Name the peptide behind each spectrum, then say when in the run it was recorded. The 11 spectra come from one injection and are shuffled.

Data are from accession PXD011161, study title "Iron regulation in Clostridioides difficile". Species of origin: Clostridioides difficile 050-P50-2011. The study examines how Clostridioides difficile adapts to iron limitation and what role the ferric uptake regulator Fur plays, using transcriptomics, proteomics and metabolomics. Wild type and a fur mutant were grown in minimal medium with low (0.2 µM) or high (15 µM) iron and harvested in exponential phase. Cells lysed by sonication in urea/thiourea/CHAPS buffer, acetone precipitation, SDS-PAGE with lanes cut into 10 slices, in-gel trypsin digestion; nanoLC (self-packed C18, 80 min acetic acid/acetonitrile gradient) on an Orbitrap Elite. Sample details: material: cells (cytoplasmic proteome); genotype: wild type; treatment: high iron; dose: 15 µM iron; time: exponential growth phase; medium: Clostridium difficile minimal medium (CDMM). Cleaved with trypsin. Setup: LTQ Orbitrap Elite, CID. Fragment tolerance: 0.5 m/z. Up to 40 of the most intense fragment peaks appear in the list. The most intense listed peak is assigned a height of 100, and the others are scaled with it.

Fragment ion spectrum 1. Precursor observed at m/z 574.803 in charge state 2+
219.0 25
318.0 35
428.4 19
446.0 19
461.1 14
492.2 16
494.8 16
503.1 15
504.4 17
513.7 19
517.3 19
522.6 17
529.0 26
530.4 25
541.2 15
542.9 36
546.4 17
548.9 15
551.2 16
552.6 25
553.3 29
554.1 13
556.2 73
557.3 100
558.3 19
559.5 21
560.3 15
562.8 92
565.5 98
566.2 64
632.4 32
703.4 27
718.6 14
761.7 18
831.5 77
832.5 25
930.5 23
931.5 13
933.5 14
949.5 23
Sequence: M(ox)AVQADSVAIK (99%)
Peak annotations: y6 (632.4), y7 (703.4), y8 (831.5), y9 (930.5), b2 (219.0), b3 (318.0), b4 (446.0), y5 or b5 (517.3), precursor-H2O++ (565.5), y8 13C (832.5), y9 13C (931.5)
Recorded at 31.5 min

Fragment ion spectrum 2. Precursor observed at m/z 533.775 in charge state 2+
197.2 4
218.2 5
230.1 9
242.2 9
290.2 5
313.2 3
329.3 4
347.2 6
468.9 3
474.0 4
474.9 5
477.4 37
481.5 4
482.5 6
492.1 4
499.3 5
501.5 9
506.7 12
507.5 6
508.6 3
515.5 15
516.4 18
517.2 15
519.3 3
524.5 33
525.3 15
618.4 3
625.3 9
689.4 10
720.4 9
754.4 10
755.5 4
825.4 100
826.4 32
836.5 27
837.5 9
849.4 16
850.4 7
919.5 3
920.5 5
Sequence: IKAEYDEAK (99%)
Peak annotations: y2 (218.2), y3 (347.2), y5 (625.3), y6 (754.4), y7 (825.4), y8++ (477.4), b2 (242.2), b3 (313.2), b6 (720.4), b7 (849.4), b8 (920.5), y3-H2O (329.3), precursor-H2O++ (524.5), y6 13C (755.5), y7 13C (826.4), b7 13C (850.4)
Recorded at 20.1 min

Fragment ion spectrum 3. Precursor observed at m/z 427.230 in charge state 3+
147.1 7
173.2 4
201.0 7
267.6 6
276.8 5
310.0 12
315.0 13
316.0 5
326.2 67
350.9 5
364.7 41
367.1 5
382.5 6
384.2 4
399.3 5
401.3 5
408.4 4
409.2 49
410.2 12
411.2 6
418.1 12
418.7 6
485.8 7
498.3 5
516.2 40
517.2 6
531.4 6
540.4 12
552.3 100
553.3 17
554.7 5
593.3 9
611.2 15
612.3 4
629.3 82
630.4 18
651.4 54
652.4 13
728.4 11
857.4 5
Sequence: TVEEGLVEIYK (99%)
Peak annotations: y1 (147.1), y2 (310.0), y4 (552.3), y4++ (276.8), y5 (651.4), y5++ (326.2), y9++ (540.4), b2 (201.0), b5 (516.2), b6 (629.3), b6++ (315.0), b7 (728.4), b7++ (364.7), b8 (857.4), b9++ (485.8), y9-H2O++ (531.4), b6-H2O (611.2), a2 (173.2), b5 13C (517.2), y4 13C (553.3), b6-H2O 13C (612.3), b6 13C (630.4), y5 13C (652.4)
Recorded at 55.2 min

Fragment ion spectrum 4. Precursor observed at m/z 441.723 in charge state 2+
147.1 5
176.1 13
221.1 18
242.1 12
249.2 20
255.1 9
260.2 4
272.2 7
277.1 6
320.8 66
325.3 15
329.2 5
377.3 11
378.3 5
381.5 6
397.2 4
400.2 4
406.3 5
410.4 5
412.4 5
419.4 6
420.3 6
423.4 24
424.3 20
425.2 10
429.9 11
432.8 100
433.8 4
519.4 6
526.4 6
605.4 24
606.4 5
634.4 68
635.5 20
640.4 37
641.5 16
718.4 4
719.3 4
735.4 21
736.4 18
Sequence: FTDQMIK (99%)
Peak annotations: y1 (147.1), y2 (260.2), y4 (519.4), y5 (634.4), y6 (735.4), b2 (249.2), y2-H2O (242.1), b5-H2O (605.4), b6-NH3 (719.3), a2 (221.1), precursor-H2O++ (432.8), b5-H2O 13C (606.4), y5 13C (635.5)
Recorded at 35.1 min

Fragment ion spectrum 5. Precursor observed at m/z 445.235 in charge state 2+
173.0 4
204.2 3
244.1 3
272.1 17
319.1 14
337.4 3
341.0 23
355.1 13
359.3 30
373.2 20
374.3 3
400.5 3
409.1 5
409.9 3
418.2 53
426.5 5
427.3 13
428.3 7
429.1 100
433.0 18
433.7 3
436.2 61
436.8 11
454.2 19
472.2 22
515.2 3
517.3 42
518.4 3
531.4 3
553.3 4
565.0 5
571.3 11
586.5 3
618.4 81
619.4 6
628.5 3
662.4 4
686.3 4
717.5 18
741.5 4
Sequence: GDVTVVDGK (99%)
Peak annotations: y2 (204.2), y3 (319.1), y4 (418.2), y5 (517.3), y6 (618.4), y7 (717.5), y7++ (359.3), b2 (173.0), b3 (272.1), b4 (373.2), b5 (472.2), b6 (571.3), b7 (686.3), b4-H2O (355.1), b5-H2O (454.2), b6-H2O (553.3), a3 (244.1), precursor-H2O++ (436.2), b4 13C (374.3), y5 13C (518.4), y6 13C (619.4)
Recorded at 23.6 min

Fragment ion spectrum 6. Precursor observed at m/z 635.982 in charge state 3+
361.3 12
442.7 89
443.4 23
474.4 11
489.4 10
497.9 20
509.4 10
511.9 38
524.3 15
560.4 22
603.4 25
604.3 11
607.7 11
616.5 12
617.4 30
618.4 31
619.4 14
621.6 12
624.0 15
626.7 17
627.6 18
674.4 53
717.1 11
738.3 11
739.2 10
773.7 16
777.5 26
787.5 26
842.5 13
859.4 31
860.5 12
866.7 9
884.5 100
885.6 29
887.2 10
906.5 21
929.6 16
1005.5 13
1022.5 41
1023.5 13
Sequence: VSNDTLDNYPLAELWR (99%)
Peak annotations: y2 (361.3), y3 (474.4), y4 (603.4), y5 (674.4), y6 (787.5), y7 (884.5), y7++ (442.7), y8++ (524.3), b8 (859.4), b9 (1022.5), b9++ (511.9), b10++ (560.4), b13++ (717.1), b14++ (773.7), b15++ (866.7), y4 13C (604.3), y7 13C (885.6), b9 13C (1023.5)
Recorded at 76.4 min

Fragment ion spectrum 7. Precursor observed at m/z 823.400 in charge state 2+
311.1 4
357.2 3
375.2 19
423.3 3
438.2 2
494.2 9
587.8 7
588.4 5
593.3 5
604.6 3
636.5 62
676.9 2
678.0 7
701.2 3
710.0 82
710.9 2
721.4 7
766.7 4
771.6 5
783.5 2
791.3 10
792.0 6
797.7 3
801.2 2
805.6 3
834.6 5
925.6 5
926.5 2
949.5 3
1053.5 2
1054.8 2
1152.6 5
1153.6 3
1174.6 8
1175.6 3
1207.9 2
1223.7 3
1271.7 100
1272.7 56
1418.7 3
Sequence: NIM(ox)PPQDIQVAM(ox)EK (99%)
Peak annotations: y3 (423.3), y4 (494.2), y5 (593.3), y6 (721.4), y7 (834.6), y8 (949.5), y10 (1174.6), y10++ (587.8), y11 (1271.7), y11++ (636.5), y12 (1418.7), y12++ (710.0), b3 (375.2), b8 (925.6), b9 (1053.5), b10 (1152.6), b11 (1223.7), b3-H2O (357.2), b8 13C (926.5), b10 13C (1153.6), y10 13C (1175.6), y11 13C (1272.7)
Recorded at 43.9 min

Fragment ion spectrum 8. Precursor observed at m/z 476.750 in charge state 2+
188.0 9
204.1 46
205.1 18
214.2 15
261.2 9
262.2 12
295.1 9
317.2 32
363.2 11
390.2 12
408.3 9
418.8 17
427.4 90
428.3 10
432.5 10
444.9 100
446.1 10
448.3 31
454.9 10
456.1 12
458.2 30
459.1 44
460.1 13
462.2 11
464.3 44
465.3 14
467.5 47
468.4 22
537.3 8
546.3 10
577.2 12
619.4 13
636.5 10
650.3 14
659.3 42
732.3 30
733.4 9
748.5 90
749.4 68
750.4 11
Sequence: GM(ox)GNLFIGK (99%)
Peak annotations: y2 (204.1), y3 (317.2), y4 (464.3), y5 (577.2), y7 (748.5), y8++ (448.3), b2 (205.1), b3 (262.2), b7-NH3 (732.3), precursor-H2O++ (467.5), y4 13C (465.3), b7-NH3 13C (733.4)
Recorded at 41.5 min

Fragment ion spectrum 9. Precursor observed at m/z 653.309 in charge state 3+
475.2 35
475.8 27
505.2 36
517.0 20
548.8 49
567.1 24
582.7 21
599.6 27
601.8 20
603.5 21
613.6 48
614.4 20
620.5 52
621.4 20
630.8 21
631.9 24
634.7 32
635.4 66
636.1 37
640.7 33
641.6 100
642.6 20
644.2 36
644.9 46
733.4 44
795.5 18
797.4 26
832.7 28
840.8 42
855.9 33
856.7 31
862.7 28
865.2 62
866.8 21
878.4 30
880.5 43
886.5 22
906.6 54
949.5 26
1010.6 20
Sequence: RNYSEEVAFEIDQETK (99%)
Peak annotations: y4 (505.2), y6 (733.4), b7 (878.4), b8 (949.5), b8++ (475.2), b9++ (548.8), b10++ (613.6), b14++ (855.9), b15++ (906.6)
Recorded at 60.3 min

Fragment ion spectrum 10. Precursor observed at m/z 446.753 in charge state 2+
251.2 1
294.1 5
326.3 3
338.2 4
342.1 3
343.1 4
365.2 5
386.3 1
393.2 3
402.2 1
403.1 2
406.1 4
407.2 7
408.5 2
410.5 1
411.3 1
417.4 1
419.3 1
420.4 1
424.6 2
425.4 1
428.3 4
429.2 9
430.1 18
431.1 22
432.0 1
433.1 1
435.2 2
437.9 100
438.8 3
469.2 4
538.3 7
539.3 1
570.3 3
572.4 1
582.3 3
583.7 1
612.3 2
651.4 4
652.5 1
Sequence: QLLMIM(ox)K (98%)
Peak annotations: y2 (294.1), y3 (407.2), y4 (538.3), y5 (651.4), y5++ (326.3), b3-NH3 (338.2), b4-NH3 (469.2), b5-NH3 (582.3), precursor-H2O++ (437.9), y4 13C (539.3), y5 13C (652.5)
Recorded at 45.3 min

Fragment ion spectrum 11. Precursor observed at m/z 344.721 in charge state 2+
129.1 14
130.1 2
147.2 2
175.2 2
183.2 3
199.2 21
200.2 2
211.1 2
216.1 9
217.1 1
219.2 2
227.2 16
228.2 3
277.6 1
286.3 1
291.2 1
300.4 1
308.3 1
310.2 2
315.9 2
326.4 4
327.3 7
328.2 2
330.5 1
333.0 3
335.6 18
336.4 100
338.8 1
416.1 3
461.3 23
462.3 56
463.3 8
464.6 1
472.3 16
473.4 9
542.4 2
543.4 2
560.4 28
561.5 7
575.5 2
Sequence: KVGLSGK (85%); or something unlisted (15%)
Peak annotations: y5 (461.3), y6 (560.4), y1-H2O (129.1), b2-NH3 (211.1), precursor-H2O++ (335.6), y6 13C (561.5)
Recorded at 10.0 min